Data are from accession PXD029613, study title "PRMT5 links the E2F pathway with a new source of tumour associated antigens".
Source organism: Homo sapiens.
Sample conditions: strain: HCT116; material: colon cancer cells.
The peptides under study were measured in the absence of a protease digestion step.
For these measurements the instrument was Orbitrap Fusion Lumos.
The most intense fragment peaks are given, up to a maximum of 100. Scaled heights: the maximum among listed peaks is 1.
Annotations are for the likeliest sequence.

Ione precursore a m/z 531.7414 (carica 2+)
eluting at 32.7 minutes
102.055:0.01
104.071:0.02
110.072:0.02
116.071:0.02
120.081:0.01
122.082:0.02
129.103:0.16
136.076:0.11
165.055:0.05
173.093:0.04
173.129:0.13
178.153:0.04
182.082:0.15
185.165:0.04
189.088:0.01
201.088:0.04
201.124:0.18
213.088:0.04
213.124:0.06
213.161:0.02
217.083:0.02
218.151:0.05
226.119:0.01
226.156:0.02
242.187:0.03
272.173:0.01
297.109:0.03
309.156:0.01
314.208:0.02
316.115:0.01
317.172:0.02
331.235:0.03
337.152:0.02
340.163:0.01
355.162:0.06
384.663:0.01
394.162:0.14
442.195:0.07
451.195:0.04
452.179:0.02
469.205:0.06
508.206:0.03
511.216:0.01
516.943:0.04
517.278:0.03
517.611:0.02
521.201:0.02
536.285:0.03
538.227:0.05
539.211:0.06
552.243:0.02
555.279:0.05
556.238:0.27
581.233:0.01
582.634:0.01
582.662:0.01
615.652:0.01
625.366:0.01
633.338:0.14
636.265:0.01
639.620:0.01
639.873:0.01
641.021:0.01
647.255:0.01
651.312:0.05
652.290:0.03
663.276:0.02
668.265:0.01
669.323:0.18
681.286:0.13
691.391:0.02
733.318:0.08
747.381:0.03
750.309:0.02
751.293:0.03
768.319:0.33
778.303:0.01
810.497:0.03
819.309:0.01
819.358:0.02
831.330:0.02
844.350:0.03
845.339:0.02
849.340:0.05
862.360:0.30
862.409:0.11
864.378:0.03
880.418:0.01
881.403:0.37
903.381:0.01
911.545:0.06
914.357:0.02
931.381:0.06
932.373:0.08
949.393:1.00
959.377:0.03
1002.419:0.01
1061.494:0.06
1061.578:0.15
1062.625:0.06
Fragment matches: 102.055 = a1, 136.076 = immonium Y, 182.082 = y1, 189.088 = a2, 217.083 = b2, 297.109 = y2, 340.163 = internal PQN, 394.162 = y3, 508.206 = y4, 552.243 = internal PQNPD, 555.279 = b5, 636.265 = y5, 651.312 = b6-H2O, 652.290 = b6-NH3, 669.323 = b6, 733.318 = y6, 864.378 = b8-NH3, 881.403 = b8
Candidate: ESLPQNPDY, almost certain, 99%
PTMs: none | Calculated monoisotopic mass: 1061.4666 Da | Precursor mass error: +1.6 ppm | Backbone bonds with an ion: 7 of 8 | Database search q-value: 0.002 | From protein: Hsp90 co-chaperone Cdc37-like 1 (CDC37L1, Q7L3B6) | Organism: Homo sapiens | Order not shown by the fragments: E1-S2